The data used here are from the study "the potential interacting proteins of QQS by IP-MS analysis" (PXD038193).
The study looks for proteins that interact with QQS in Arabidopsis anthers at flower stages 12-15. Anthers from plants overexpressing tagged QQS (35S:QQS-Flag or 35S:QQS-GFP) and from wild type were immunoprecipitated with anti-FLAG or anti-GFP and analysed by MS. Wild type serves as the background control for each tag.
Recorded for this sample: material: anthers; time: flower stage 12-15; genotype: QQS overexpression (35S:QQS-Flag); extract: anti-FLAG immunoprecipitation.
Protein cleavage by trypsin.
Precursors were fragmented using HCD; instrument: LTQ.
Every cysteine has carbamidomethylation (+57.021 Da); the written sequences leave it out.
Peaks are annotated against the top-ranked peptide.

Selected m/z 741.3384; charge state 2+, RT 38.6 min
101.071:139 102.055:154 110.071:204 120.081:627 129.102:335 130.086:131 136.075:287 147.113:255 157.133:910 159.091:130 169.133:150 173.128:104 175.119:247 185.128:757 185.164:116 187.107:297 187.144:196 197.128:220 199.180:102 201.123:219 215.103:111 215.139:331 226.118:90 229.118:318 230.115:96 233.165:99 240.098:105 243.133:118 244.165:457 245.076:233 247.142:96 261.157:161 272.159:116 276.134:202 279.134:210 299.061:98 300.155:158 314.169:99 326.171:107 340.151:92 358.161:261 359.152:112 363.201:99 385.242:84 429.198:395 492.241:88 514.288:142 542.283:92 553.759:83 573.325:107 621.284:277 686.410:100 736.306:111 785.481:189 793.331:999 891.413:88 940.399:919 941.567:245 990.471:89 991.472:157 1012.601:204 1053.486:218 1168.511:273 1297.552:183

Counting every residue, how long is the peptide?
Residue count: 13.

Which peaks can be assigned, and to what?
175.119 y1
363.201 y3
492.241 y4
621.284 y5
736.306 y6
793.331 y7
940.399 y8
1053.486 y9
1168.511 y10
1297.552 y11
185.128 b2
314.169 b3
429.198 b4
542.283 b5
157.133 a2
514.288 a5
201.123 int(DL-CO)
215.139 int(LE-CO)
229.118 int(DL)
233.165 int(LF-CO)
243.133 int(LE)
245.076 int(ED)
261.157 int(LF)
340.151 int(LED-H2O)
358.161 int(LED)
102.055 immonium E
120.081 immonium F

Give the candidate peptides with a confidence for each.
* ALEDLFGDEETSR - 0.99